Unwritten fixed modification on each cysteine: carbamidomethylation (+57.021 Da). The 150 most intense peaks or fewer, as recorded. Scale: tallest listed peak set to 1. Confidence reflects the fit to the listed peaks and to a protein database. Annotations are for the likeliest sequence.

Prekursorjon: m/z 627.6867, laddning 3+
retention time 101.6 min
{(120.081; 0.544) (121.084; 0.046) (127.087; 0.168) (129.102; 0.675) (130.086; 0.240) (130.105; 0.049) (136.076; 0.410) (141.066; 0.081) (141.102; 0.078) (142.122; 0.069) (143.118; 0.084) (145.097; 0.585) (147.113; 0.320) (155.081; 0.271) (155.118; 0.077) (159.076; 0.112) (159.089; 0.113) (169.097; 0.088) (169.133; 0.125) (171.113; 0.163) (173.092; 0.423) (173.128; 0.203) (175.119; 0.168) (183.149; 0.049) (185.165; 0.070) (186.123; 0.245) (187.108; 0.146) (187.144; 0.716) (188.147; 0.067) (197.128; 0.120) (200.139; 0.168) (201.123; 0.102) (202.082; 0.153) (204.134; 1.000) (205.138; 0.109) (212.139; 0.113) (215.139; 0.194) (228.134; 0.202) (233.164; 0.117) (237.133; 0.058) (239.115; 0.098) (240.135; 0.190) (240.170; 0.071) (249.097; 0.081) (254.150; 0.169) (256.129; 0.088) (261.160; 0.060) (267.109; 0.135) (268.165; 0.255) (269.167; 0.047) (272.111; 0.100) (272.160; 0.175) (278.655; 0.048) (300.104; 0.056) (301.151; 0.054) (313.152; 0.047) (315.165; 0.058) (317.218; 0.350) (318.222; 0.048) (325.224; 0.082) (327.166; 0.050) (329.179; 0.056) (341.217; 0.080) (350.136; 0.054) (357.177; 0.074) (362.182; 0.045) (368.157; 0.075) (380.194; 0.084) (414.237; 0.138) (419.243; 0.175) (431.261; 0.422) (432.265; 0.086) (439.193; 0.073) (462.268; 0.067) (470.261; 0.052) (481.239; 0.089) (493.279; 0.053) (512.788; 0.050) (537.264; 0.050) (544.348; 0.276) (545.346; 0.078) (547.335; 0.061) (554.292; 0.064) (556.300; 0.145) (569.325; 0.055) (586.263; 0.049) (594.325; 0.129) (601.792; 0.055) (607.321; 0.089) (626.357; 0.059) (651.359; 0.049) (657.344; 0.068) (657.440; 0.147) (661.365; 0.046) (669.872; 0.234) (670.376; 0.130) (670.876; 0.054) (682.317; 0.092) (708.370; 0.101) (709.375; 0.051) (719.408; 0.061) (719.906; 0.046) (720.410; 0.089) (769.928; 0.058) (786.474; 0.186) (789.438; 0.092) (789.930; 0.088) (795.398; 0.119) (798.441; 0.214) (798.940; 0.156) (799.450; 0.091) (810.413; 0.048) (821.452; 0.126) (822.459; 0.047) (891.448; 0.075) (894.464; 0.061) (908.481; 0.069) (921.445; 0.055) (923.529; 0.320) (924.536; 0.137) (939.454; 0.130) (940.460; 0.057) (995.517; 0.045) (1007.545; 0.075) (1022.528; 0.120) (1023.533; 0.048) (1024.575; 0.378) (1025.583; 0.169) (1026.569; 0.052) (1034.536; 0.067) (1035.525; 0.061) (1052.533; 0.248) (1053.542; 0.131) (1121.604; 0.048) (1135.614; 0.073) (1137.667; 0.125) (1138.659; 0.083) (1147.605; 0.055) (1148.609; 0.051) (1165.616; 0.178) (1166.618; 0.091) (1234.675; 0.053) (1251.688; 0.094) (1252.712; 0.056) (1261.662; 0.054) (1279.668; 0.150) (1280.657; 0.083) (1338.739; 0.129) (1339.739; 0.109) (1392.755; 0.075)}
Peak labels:
y1-H2O 129.102
y1-NH3 130.086
y1-H2O isotope 130.105
int GT-H2O 141.066
int IG-CO 143.118
a2 145.097
y1 147.113
b2-H2O 155.081
int GT 159.076
int IG 171.113
b2 173.092
int TV-CO 173.128
y2-H2O 186.123
y2-NH3 187.108
int TI-CO 187.144
int TI-CO isotope 188.147
int TI-H2O 197.128
int NL-CO 200.139
int TV 201.123
int SN 202.082
y2 204.134
y2 isotope 205.138
int TI 215.139
int NL 228.134
int TH 239.115
int HE-H2O 249.097
int TIG-H2O 254.150
int HE 267.109
b3-H2O 268.165
b3-H2O isotope 269.167
int TIG 272.160
int VSN 301.151
int SNL 315.165
y3 317.218
y3 isotope 318.222
int NLT 329.179
int IIN 341.217
int HEI-H2O 362.182
int THE 368.157
int HEI 380.194
y4-NH3 414.237
y4 431.261
y4 isotope 432.265
y8^2 462.268
int EIIN 470.261
int LTHE 481.239
int HEII 493.279
y9^2 512.788
y5 544.348
y5 isotope 545.346
y12-NH3^2 661.365
y12^2 669.872
y12^2 isotope 670.376
y12^2 2nd isotope 670.876
y13^2 719.408
y13^2 isotope 719.906
y14^2 769.928
y7 786.474
y15-H2O^2 789.438
y15-NH3^2 789.930
y15^2 798.441
y15^2 isotope 798.940
y8 923.529
y8 isotope 924.536
y9-NH3 1007.545
y9 1024.575
y9 isotope 1025.583
y10 1137.667
y11-NH3 1234.675
y12 1338.739
y12 isotope 1339.739
Proposed sequence: ATIGTVSNLTHEIINIGK
Confidence in the match: near certain
Modifications: none; Theoretical neutral mass: 1880.0367 Da; Mass error: +0.8 ppm; Bonds covered: 14 of 17; Neutral mass: 1880.038 Da; Residues whose order the peaks leave open: A1-T2, S7-N8, E12-I13

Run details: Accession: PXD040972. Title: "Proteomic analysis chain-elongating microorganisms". Digested with trypsin. Measured on Q Exactive (HCD).